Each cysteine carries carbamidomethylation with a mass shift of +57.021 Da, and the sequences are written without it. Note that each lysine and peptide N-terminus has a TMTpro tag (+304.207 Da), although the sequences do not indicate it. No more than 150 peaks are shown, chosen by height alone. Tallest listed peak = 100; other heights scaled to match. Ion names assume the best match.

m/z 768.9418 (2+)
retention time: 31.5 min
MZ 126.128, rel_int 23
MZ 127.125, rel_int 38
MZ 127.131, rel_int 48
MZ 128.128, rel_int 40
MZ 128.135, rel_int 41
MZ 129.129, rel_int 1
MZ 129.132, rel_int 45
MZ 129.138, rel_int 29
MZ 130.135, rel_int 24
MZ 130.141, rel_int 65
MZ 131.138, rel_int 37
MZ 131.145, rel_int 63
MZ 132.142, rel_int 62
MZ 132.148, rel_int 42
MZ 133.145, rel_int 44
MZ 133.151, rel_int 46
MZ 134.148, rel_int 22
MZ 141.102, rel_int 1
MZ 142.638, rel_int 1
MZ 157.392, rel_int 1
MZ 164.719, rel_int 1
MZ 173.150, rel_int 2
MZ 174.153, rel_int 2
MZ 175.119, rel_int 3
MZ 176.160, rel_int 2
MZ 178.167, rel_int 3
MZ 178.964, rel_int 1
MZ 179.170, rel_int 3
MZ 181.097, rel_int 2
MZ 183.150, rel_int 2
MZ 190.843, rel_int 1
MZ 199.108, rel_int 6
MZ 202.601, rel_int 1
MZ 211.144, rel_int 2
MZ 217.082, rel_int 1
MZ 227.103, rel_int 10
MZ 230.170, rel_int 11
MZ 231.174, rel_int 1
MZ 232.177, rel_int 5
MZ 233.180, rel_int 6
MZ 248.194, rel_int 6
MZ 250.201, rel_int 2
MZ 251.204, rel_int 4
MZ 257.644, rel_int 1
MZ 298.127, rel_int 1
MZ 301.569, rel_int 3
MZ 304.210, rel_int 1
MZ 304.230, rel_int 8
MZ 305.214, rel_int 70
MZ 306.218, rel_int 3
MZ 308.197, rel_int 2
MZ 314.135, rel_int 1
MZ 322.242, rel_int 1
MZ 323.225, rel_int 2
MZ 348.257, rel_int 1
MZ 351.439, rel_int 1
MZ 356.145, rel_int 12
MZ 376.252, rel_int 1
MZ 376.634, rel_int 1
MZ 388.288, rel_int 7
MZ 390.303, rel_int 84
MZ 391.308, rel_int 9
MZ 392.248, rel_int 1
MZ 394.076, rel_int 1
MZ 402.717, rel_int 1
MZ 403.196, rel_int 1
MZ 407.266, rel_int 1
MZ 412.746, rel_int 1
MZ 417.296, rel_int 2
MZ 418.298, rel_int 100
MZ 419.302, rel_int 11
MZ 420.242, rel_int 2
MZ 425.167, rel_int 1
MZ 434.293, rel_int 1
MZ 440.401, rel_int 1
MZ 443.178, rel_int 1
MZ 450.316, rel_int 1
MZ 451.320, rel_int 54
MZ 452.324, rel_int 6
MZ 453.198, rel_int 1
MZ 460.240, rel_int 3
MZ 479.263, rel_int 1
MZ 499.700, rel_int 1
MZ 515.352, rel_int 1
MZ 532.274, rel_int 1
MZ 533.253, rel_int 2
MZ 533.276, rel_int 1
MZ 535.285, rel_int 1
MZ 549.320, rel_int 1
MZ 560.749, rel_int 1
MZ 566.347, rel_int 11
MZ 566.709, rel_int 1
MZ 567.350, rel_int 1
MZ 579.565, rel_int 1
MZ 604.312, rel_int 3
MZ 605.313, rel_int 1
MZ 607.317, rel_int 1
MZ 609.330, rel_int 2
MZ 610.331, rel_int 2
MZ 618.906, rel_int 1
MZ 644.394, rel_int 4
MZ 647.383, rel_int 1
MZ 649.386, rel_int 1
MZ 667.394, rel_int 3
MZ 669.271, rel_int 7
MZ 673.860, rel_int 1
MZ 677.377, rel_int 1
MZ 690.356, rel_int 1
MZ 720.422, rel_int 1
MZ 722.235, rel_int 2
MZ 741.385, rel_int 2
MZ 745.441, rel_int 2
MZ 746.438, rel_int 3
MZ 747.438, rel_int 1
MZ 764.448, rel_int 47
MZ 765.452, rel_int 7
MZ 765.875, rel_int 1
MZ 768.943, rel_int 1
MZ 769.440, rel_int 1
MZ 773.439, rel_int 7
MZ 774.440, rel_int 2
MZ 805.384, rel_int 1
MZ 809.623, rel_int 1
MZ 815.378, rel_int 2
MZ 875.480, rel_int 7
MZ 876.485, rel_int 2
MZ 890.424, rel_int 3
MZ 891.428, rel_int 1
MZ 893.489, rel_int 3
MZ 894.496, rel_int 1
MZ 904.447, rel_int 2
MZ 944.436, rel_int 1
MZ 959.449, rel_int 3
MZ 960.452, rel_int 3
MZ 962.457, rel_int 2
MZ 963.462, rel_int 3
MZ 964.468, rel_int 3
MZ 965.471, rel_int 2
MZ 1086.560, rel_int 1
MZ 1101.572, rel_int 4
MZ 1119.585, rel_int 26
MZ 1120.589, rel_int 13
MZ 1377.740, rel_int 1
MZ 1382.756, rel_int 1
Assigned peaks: b1 = 418.298 | a1 = 390.303 | tag ion = 305.214 | reporter = 130.141 | reporter = 131.145 | reporter = 132.142 | y1 = 451.320 | reporter = 127.131 | y4 = 764.448 | reporter = 133.151 | reporter = 129.132 | reporter = 133.145 | reporter = 132.148 | reporter = 128.135 | reporter = 128.128 | reporter = 127.125 | reporter = 131.138 | reporter = 129.138 | y7 = 1119.585 | reporter = 130.135 | reporter = 126.128 | reporter = 134.148 | y7 iso1 = 1120.589 | int(PEE) = 356.145 | b1 iso1 = 419.302 | y2 = 566.347 | int(PE) = 227.103 | a1 iso1 = 391.308 | b4 = 773.439 | int(PEEPTD) = 669.271 | y4 iso1 = 765.452 | y5-H2O = 875.480 | y1 iso1 = 452.324 | int(PT) = 199.108 | b3 = 644.394 | y7-H2O = 1101.572 | y5 = 893.489 | tag ion iso1 = 306.218 | y4-H2O = 746.438 | y3 = 667.394 | b4 iso1 = 774.440 | a4 = 745.441 | y5-H2O iso1 = 876.485 | int(PT-H2O) = 181.097 | b7 = 1086.560 | y5 iso1 = 894.496 | y1-NH3 = 434.293 | y2 iso1 = 567.350 | b2 = 515.352 | int(PEEP) = 453.198 | int(TD) = 217.082 | int(PTD) = 314.135 | int(EPTD) = 443.178 | y2-NH3 = 549.320 | reporter = 129.129 | parent^2 = 768.943 | parent^2 iso1 = 769.440 | y4-H2O iso1 = 747.438 | y3-H2O = 649.386
Putative IDs:
* IPEEPTDK [very strong]
Mods: only the fixed ones | Chemical formula: C56[13C]14H115N11[15N]4O22 | Calculated monoisotopic mass: 1535.8692 Da | Mass error: -0.1 ppm | Intensity explained: 88% | Cleavages seen: 7 of 7 | Source protein: Muscular LMNA-interacting protein (Mlip, A0A096MK47) | Taxon: Rattus norvegicus | Measured neutral mass: 1535.869 Da | Stretches of unproven order: none

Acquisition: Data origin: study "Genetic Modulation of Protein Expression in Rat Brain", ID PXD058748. Species: Rattus norvegicus. Sample details: material: whole brain. Protease used: trypsin. The peptide ions were fragmented by HCD; the mass spectrometer was Orbitrap Fusion.